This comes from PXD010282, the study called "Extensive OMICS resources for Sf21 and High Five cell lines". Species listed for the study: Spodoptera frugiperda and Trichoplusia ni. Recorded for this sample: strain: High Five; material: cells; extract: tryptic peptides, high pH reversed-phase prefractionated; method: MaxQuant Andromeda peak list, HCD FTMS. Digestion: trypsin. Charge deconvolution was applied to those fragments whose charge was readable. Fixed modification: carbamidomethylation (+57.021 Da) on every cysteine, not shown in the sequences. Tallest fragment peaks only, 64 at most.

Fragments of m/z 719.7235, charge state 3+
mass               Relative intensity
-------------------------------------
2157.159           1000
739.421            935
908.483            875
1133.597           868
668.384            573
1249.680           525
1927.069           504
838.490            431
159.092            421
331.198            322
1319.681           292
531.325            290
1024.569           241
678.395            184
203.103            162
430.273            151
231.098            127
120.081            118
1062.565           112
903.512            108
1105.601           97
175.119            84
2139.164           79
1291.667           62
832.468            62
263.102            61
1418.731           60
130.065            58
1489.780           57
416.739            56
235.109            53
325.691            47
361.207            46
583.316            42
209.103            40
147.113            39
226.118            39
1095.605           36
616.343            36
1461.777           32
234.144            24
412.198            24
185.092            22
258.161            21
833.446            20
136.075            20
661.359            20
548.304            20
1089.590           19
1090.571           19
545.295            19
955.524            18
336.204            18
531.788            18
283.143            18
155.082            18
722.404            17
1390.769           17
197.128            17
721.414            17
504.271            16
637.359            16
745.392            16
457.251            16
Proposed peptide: TEPVRPIDPGAWVAHTAALR
Reliability: 99%
Modifications: none
Elemental formula: C97H153N29O27
Precursor error: -0.2 ppm
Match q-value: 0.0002
Observed mass: 2156.149 Da
Annotation: 175.119 is y1, 430.273 is y4, 531.325 is y5, 668.384 is y6, 739.421 is y7, 838.490 is y8, 1024.569 is y9, 1095.605 is y10, 548.304 is y10(2+), 1249.680 is y12, 1927.069 is y18, 231.098 is b2, 583.316 is b5, 908.483 is b8, 1062.565 is b10, 1133.597 is b11, 1319.681 is b12, 1418.731 is b13, 1489.780 is b14, 745.392 is b14(2+), 325.691 is y6-18(2+), 721.414 is y7-18, 361.207 is y7-18(2+), 504.271 is y9-17(2+), 616.343 is y12-18(2+), 955.524 is y18-17(2+), 203.103 is a2, 1105.601 is a11, 1461.777 is a14, 2157.159 is precursor, 155.082 is PG internal, 197.128 is PV internal, 209.103 is AH internal, 226.118 is PGA internal, 412.198 is PGAW internal, 678.395 is PVRPID internal, 159.092 is W immonium